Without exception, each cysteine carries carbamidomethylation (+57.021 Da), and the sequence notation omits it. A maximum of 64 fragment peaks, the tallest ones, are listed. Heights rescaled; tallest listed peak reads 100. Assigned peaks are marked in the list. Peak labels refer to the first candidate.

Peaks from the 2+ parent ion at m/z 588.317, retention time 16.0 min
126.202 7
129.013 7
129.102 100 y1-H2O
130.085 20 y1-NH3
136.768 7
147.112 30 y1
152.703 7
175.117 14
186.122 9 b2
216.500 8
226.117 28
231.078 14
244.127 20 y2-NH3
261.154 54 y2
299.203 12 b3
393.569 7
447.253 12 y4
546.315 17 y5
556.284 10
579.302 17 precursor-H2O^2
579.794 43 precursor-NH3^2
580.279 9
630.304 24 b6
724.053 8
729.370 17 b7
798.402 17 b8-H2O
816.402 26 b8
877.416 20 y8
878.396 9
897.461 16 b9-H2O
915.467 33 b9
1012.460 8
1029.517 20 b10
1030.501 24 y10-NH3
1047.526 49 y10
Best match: KGLSEDVSVNK
How sure: 99%
Mods: none
Elemental formula: C49H86N14O19
Bonds covered: 8 of 10
Observed mass: 1174.619 Da
Order not shown by the fragments: S4-D6

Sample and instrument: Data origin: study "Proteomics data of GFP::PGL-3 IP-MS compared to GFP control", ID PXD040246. Source organism: Caenorhabditis elegans. The sample: material: embryos; treatment: heat stress (26 °C); extract: GFP-Trap immunoprecipitation. Digestion was done with trypsin. These are HCD spectra acquired on Orbitrap Exploris 480.